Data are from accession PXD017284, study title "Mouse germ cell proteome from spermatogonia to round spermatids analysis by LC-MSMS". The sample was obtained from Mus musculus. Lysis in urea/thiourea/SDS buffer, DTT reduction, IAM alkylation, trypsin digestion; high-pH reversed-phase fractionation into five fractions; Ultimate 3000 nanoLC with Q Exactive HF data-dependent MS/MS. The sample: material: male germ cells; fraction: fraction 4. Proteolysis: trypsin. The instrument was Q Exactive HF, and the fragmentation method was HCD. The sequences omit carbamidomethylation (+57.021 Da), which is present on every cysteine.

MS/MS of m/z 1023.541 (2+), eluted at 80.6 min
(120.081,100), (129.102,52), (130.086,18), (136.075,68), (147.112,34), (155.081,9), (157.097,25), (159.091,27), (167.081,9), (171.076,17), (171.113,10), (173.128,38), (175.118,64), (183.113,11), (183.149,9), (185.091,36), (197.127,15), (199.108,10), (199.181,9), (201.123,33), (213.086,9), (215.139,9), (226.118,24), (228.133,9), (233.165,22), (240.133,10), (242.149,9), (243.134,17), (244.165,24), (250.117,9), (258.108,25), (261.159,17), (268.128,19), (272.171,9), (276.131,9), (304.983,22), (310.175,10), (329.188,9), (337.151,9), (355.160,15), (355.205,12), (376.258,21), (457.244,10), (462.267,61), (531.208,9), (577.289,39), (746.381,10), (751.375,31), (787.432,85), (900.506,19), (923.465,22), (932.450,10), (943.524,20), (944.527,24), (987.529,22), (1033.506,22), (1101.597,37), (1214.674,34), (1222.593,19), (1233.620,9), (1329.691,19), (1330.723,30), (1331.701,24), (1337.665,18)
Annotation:
175.118	y1
462.267	y4
577.289	y5
787.432	y7
900.506	y8
987.529	y9
1101.597	y10
1214.674	y11
261.159	b2
233.165	a2
120.081	imm. F
ID: LFQENSLLNSLPLN[+0.9840]SLSR, 0.98
Mods: deamidation on N14
Formula: C90H148N24O30
Calculated mass: 2045.0793 Da
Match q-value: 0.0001
Protein's organism: Mus musculus
Measured neutral mass: 2045.067 Da